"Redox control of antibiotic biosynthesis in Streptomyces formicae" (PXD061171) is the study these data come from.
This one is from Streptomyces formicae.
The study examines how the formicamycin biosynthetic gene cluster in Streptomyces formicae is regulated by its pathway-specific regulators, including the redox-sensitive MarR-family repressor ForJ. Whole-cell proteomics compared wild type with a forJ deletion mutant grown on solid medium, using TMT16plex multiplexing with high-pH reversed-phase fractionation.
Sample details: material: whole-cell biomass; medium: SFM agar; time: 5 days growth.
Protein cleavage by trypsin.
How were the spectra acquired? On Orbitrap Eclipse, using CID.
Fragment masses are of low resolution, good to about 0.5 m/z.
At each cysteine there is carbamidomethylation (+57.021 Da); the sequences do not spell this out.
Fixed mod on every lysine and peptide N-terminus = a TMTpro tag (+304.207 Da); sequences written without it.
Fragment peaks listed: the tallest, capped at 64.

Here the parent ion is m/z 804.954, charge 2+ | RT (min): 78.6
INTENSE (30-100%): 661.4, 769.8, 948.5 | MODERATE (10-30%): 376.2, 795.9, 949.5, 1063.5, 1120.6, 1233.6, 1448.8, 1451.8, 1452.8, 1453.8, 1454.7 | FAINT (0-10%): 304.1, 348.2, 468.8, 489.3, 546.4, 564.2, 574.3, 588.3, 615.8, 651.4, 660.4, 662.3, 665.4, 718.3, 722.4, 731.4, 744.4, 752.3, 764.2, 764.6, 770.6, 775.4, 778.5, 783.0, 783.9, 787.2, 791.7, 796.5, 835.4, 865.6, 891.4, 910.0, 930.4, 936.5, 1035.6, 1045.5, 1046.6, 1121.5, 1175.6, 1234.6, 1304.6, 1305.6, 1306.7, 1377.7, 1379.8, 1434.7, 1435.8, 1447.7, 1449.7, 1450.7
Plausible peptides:
  ALGN[+0.9840]GFAVSALAGR - 99%
Mods: deamidation on N4
Chemical formula: C65[13C]7H118N18[15N]2O21
Monoisotopic mass: 1607.8956 Da
Intensity explained: 54%
Backbone bonds with an ion: 11 of 13
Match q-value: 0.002
Protein: Glutamate-1-semialdehyde aminotransferase (KY5_0147c, A0A291Q0Z0)
Protein positions: 271-284
Observed mass: 1607.893 Da
Residues whose order the peaks leave open: S9-L11
Annotated peaks:
- a1, 348.2
- b1, 376.2
- b2, 489.3
- b3, 546.4
- y6, 574.3
- b4, 661.4
- b4 iso1, 662.3
- b5, 718.3
- y8, 744.4
- p-H2O 2+, 795.9
- b6, 865.6
- y9, 891.4
- b7, 936.5
- y10, 948.5
- y10 iso1, 949.5
- b8, 1035.6
- y11-H2O, 1045.5
- y11, 1063.5
- y12, 1120.6
- y12 iso1, 1121.5
- b10-H2O, 1175.6
- y13, 1233.6
- y13 iso1, 1234.6
- b11, 1306.7
- b12, 1377.7
- b13, 1434.7
- b13 iso1, 1435.8